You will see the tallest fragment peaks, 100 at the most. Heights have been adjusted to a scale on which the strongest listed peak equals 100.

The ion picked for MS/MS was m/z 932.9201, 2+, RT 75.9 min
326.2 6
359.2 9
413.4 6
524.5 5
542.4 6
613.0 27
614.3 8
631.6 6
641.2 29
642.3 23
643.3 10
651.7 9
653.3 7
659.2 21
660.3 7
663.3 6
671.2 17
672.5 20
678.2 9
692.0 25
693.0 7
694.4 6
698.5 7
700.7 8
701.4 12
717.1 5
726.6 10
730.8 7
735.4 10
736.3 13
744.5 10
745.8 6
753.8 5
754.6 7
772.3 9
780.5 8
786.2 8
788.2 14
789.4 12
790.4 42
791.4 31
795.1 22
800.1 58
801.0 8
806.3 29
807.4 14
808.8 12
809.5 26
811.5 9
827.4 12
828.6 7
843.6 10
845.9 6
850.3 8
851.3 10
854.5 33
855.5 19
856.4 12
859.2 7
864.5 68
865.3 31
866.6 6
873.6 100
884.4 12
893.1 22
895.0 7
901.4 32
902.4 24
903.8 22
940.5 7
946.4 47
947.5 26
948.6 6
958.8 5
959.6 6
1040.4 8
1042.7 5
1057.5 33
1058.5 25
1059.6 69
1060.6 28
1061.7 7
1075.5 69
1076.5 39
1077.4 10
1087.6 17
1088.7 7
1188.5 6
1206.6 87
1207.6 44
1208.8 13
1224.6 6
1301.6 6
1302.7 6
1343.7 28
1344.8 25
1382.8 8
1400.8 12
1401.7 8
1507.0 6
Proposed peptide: (ac)-DSNYHFLRPEVSEET, probable
Explained intensity: 50% | Observed mass: 1863.826 Da
Peak annotations: {"b14++": 873.6, "y10": 1206.6, "y9": 1059.6, "b8": 1075.5, "y8": 946.4, "y10 iso1": 1207.6, "y7": 790.4, "b8 iso1": 1076.5, "y14++": 854.5, "b8-H2O": 1057.5, "b7-H2O": 901.4, "b6": 806.3, "b5-H2O": 641.2, "y11": 1343.7, "y9 iso1": 1060.6, "y8 iso1": 947.5, "y11 iso1": 1344.8, "b5": 659.2, "y11++": 672.5, "b6-H2O": 788.2, "b6 iso1": 807.4, "b11": 1400.8, "b12++": 744.5, "b3": 359.2, "y7-H2O": 772.3, "b11 iso1": 1401.7, "b5 iso1": 660.3, "b10": 1301.6}

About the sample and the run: The sample was prepared from Schizosaccharomyces pombe OY26. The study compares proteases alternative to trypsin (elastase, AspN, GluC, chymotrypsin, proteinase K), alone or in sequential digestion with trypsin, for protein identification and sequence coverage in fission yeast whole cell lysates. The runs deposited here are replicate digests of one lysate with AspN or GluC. Protein cleavage by Asp-N. Spectra were acquired by CID fragmentation; the instrument was LTQ Orbitrap Elite. Low-resolution MS/MS; allow 0.5 m/z on fragment masses.